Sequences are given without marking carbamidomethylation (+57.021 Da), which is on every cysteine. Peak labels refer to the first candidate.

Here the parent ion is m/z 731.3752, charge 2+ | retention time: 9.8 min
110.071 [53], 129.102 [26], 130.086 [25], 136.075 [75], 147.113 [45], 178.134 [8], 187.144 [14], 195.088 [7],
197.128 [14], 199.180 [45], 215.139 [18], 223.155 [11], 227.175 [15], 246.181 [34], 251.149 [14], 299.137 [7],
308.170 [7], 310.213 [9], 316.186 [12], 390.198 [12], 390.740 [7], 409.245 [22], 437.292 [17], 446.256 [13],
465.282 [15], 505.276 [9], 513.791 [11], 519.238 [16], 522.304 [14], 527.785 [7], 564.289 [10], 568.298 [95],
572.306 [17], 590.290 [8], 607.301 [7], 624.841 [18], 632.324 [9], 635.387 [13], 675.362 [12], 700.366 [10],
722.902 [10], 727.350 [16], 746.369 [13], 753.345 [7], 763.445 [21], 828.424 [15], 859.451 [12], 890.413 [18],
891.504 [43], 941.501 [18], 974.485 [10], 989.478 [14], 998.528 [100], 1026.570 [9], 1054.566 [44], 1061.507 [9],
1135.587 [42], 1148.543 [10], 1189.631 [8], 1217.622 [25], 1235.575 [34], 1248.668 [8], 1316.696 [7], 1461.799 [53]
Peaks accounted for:
- a2+, 199.180
- y1+, 147.113
- y11+, 1235.575
- y1-H2O+, 129.102
- y1-NH3+, 130.086
- y4+, 519.238
- b2+, 227.175
- y6+, 746.369
- y3+, 390.198
- y7+, 859.451
- y8+, 974.485
- y10+, 1148.543
- y5+, 632.324
- y9+, 1061.507
Potential peptides: {"LLSSSDLNIENEK": "confident"}
Modified residues: none
Formula: C61H104N16O25
Calculated mass: 1460.7359 Da
Bonds covered: 10 of 12
Measured neutral mass: 1460.736 Da
Order not fixed by the main ion series: N11-E12

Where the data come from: Digestion enzyme: trypsin. The spectra were recorded on Orbitrap Fusion Lumos.